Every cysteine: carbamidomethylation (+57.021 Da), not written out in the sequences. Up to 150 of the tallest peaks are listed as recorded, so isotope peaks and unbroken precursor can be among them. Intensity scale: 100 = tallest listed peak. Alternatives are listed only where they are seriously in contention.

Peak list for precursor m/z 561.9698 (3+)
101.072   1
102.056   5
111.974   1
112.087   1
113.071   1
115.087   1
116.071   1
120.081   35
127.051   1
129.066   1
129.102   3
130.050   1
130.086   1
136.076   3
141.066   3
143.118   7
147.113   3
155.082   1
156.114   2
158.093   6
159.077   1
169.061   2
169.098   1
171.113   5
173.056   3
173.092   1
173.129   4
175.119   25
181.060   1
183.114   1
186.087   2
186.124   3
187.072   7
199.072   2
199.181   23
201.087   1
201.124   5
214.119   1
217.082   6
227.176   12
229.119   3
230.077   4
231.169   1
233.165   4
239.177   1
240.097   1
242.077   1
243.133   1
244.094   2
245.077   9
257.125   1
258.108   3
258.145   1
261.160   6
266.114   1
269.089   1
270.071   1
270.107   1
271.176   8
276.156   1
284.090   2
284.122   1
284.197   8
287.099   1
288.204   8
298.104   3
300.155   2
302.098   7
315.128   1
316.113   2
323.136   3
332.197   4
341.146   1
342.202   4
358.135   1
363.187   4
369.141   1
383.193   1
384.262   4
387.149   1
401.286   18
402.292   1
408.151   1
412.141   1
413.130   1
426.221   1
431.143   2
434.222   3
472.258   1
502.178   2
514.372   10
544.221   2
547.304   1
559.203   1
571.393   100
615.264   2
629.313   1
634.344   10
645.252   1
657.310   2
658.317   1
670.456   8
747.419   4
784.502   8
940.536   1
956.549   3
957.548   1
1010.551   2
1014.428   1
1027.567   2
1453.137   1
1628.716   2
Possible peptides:
1. LLDEGEAGDNVGLLLR (very high, 99%)
Elemental formula: C72H122N20O26; Mass error: +2.2 ppm; Intensity explained: 71%; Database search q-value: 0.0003; From protein: Elongation factor Tu (tuf, S5ZR24); Protein positions: 266-281; Measured neutral mass: 1682.888 Da; Residues whose order the peaks leave open: E4-E6, G8-D9
Interpreted peaks:
mz,ion
101.07,internal AG-CO
102.06,imm. E
112.09,imm. R-NH3
129.07,internal AG
143.12,internal GL-CO
158.09,y1-NH3
159.08,internal EG-CO
169.06,internal EG-H2O
171.11,internal GL
173.06,internal GD
173.09,internal EA-CO
175.12,y1
186.12,internal NV-CO
187.07,internal EG
199.18,a2
201.09,internal EA
201.12,internal LD-CO
214.12,internal NV
217.08,internal DE-CO
227.18,b2
229.12,internal LD
230.08,internal DN
240.10,internal GEA-H2O
244.09,internal AGD
245.08,internal DE
258.11,internal GEA
271.18,y2-NH3
284.09,internal DEG-H2O
284.20,internal GLL
287.10,internal GDN
288.20,y2
298.10,internal EGE-H2O
302.10,internal DEG
315.13,internal GEAG
316.11,internal EGE
342.20,b3
358.14,internal AGDN
384.26,y3-NH3
387.15,internal EGEA
401.29,y3
402.29,y3 isotope
431.14,internal DEGE
514.37,y4
571.39,y5
629.31,a6
657.31,b6
658.32,b6 isotope
670.46,y6
784.50,y7
956.55,y9
957.55,y9 isotope
1010.55,y10-NH3
1014.43,b10
Looks chimeric with: NAASEGDFFISLASEK, charge 3, m/z 562.61; its peaks: y1 147.11, b2 186.09, b3 257.13, y2 276.16, y3 363.19, y4 434.22, y6 634.34, b7 645.25

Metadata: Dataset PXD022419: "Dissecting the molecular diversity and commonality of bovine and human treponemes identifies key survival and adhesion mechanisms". Sample conditions: organism: Treponema pedis; material: cell pellet. The proteins underwent trypsin digestion. Recorded on Q Exactive.